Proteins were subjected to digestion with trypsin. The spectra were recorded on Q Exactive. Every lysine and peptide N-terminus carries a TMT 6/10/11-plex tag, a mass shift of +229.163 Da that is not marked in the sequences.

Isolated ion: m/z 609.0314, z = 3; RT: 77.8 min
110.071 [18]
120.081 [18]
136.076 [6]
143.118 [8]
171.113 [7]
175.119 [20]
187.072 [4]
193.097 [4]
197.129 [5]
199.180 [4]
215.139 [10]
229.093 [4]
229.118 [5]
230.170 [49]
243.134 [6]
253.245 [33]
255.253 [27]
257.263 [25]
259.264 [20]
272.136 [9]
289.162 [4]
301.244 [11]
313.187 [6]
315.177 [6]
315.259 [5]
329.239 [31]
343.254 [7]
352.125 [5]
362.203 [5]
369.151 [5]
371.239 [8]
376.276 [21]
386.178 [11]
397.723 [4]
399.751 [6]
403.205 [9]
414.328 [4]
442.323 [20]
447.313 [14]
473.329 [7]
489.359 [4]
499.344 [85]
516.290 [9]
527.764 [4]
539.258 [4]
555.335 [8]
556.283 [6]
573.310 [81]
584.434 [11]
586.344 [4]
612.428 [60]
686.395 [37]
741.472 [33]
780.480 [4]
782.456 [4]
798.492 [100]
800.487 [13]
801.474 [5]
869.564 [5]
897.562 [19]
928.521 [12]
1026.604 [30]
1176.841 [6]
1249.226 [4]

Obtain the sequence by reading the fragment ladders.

The precursor ion at m/z 609.0314 carries charge 3+, so its neutral mass is 1824.072 Da.

y series read C-terminus first; origin at water plus a proton (19.018):
y1 175.119: +156.101 = R
y2 289.162: +114.043 = N
y3 403.205: +114.043 = N
y4 516.290: +113.085 = L/I
y5 573.310: +57.020 = G
y6 686.395: +113.085 = L/I
y8 928.521: +242.126 = a gap, perhaps E + L/I
Final y -> MH+: 896.56 = a stretch that the mass alone does not identify

For the b series, read from the N-terminus and start from a proton (1.007):
b1 329.239: +328.232 = V with the terminal +229.16
b2 442.323: +113.084 = L/I
b3 499.344: +57.021 = G
b4 612.428: +113.084 = L/I
b5 741.472: +129.044 = E
b6 798.492: +57.020 = G
b7 897.562: +99.070 = V
b8 1026.604: +129.042 = E

The complement of y 686.395 lies 113.09 from b 1026.604: L/I

Answer: the peptide is VLGIEGVELIGINNR, with calculated mass 1824.067 Da. The ladders do not distinguish L from I.

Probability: 0.99
Peak annotations: 175.119: y1 | 289.162: y2 | 403.205: y3 | 516.290: y4 | 573.310: y5 | 686.395: y6 | 928.521: y8 | 329.239: b1 | 442.323: b2 | 499.344: b3 | 612.428: b4 | 741.472: b5 | 798.492: b6 | 897.562: b7 | 1026.604: b8 | 272.136: y2-NH3 | 386.178: y3-NH3 | 556.283: y5-NH3 | 782.456: y7-NH3 | 780.480: b6-H2O | 301.244: a1 | 414.328: a2 | 584.434: a4 | 869.564: a7 | 143.118: int. LG-CO | 171.113: int. LG | 187.072: int. EG | 215.139: int. IE-CO | 229.093: int. NN | 229.118: int. VE | 243.134: int. IE | 230.170: tag ion